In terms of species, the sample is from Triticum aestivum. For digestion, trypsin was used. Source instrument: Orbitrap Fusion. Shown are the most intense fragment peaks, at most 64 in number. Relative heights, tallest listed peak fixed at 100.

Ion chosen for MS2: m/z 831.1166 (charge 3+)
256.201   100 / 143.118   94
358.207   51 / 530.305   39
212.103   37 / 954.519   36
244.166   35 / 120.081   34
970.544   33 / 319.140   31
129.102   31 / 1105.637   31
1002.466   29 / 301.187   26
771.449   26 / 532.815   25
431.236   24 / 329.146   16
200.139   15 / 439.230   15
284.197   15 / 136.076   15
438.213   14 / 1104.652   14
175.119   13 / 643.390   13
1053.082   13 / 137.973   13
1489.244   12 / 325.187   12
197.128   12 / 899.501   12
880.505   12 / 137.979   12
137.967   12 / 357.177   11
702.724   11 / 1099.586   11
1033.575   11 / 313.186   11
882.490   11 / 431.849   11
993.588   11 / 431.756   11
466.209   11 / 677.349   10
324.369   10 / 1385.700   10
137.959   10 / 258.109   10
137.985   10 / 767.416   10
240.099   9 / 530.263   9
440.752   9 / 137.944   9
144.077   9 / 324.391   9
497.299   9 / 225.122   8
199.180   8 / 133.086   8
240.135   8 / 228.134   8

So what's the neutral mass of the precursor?
First m/z − 1.00728, then × 3: 2490.328 Da.

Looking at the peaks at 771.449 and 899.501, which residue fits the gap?
The observed gap, 128.052, agrees with the residue mass of glutamine (Q), 128.059.

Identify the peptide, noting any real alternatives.
#1 RPSGIQQLLAAEQEAQQIVNAAR (near certain, 99%)

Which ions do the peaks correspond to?
mz,ion
175.119,y1+
329.146,AEQ internal
431.236,y4+
440.752,b8++
497.299,b9++
530.305,y5+
532.815,b10++
643.390,y6+
767.416,b7+
771.449,y7+
880.505,b8+
899.501,y8+
970.544,y9+
993.588,b9+
1099.586,y10+

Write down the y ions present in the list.
y1, y4, y5, y6, y7, y8, y9 and y10.

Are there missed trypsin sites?
Missed sites: 0.

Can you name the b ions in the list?
b7, b8, b9 and b10.